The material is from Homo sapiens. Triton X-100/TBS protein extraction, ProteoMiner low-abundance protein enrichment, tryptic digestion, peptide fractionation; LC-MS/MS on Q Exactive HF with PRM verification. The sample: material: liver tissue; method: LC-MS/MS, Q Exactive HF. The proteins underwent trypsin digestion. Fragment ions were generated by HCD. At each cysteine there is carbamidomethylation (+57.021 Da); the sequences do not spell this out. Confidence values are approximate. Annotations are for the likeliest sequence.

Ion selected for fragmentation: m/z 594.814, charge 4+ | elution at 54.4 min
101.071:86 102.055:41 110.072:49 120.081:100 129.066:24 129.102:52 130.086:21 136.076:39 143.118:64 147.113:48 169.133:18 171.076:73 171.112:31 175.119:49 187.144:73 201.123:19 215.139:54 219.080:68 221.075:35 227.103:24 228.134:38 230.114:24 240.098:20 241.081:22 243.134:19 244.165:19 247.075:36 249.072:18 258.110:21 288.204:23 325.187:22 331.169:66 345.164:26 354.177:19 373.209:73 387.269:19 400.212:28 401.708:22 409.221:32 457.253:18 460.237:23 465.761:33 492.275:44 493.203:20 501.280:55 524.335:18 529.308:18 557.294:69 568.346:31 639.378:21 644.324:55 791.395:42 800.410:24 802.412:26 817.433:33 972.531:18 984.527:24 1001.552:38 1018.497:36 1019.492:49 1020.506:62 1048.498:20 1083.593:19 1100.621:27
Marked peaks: y1 +K = 147.113, y3 +PE = 373.209, y4 +S = 460.237, y5 +P = 557.294, y6 +S = 644.324, y7 +F = 791.395, y9 +EQ = 1048.498, b2 +QV = 228.134, b7 = 817.433, b7++ = 409.221, b8++ +I = 465.761, b9 +A = 1001.552, b9++ = 501.280, b10 +V = 1100.621, y1-H2O = 129.102, y1-NH3 = 130.086, b7-NH3 = 800.410, b7-H2O++ = 400.212, b8-NH3++ = 457.253, b9-NH3 = 984.527, b9-H2O++ = 492.275, b10-NH3 = 1083.593, a1 = 101.071, internal-AV-CO = 143.118, internal-AV = 171.112, internal-PE = 227.103, internal-QE-CO = 230.114, internal-QE-H2O = 240.098, internal-QE = 258.110, imm(E) = 102.055, imm(H) = 110.072, imm(F) = 120.081
Call: QVIHPNQIAVVQEQFSPSPEK with an M+1 precursor (90%)
Modified residues: none
Monoisotopic mass: 2374.2281 Da
Bonds covered: 12 of 20
Organism: Homo sapiens
Precursor neutral mass: 2375.227 Da (M+1 peak)
Stretches of unproven order: Q1-V2, I3-Q7, V11-Q12, E13-Q14, P19-E20